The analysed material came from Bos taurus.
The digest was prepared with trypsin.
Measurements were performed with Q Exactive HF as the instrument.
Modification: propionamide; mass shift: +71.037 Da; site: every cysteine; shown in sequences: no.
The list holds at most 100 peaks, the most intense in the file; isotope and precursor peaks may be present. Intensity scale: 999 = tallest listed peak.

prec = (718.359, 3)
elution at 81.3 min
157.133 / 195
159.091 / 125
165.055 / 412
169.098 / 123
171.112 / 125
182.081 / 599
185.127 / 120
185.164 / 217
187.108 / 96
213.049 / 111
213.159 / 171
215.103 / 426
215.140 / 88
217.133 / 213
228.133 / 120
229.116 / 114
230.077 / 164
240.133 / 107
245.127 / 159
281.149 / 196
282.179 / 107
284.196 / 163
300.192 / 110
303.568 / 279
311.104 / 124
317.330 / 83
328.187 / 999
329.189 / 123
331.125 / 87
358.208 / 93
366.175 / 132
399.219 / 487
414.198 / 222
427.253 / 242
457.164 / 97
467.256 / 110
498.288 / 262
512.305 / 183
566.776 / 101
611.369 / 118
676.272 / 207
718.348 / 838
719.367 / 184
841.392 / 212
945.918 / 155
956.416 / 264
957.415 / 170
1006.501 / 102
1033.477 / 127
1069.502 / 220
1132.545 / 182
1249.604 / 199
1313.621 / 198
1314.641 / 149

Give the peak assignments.
182.081 y1 +Y | 281.149 y2 +V | 841.392 y6 | 956.416 y7 +D | 1069.502 y8 +I | 1313.621 y10 +PF | 215.103 b2 +VD | 328.187 b3 +I | 427.253 b4 +V | 498.288 b5 +A | 611.369 b6 +I | 187.108 a2 | 300.192 a3 | 284.196 IVA internal | 366.175 DLH internal | 414.198 AIND internal | 329.189 b3 M+1 | 957.415 y7 M+1

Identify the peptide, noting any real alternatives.
VDIVAINDPFIDLHYM[Oxidation]VY - highly likely, 95%

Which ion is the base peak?
That's b3 at m/z 328.187, in other words the first 3 residues (VDI), charge 1+.

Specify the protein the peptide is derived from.
Glyceraldehyde-3-phosphate dehydrogenase (GAPDH, P10096), residues 26 to 43; the same sequence is also encoded elsewhere (other genes: 3).

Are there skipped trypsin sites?
Zero missed sites.